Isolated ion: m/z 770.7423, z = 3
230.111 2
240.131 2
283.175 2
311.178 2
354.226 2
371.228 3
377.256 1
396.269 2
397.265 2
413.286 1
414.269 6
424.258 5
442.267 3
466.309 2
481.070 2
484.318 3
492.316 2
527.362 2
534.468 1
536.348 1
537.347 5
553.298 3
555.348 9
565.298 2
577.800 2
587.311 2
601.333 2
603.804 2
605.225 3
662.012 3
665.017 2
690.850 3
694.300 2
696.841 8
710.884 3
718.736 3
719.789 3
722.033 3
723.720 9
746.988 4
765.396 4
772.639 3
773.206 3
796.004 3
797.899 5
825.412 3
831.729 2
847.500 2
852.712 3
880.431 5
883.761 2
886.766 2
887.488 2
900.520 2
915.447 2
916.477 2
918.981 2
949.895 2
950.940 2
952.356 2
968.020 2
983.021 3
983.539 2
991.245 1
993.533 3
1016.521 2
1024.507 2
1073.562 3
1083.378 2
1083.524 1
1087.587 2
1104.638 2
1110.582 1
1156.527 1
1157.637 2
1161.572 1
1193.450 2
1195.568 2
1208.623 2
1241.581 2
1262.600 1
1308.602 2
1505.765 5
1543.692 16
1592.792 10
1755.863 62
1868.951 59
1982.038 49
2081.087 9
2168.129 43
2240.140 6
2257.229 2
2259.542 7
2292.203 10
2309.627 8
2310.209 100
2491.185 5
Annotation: {"603.804": "y10^2", "696.841": "y11^2", "1505.765": "y12", "1592.792": "y13", "1755.863": "y14", "1868.951": "y15", "1982.038": "y16", "2081.087": "y17", "2168.129": "y18", "230.111": "b3", "442.267": "b5", "555.348": "b6", "880.431": "y7-NH3", "983.021": "y16-NH3^2", "311.178": "b4-H2O", "424.258": "b5-H2O", "537.347": "b6-H2O", "900.520": "b9-H2O", "1157.637": "b11-H2O", "1073.562": "b19-H2O^2", "414.269": "a5", "2310.209": "p", "371.228": "ASVL internal"}
Rank 1: AASVLLYSLWAHTELHHAYK (90%)
Chemical formula: C109H160N28O28; Theoretical neutral mass: 2309.1957 Da; Mass error: +4.1 ppm; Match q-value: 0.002; Source protein: Plakophilin-2 (Pkp2, Q9CQ73); Location: 753-772; Protein's organism: Mus musculus

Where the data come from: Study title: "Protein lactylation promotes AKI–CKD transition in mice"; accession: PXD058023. Taxonomy: Mus musculus. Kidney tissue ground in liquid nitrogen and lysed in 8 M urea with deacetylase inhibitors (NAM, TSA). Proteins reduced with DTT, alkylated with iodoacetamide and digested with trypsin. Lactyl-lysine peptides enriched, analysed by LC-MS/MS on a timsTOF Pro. The sample: material: kidney. The protease used was trypsin. Spectrometer: timsTOF Pro. Fragment peaks have been charge-reduced to 1+ wherever their charge could be determined.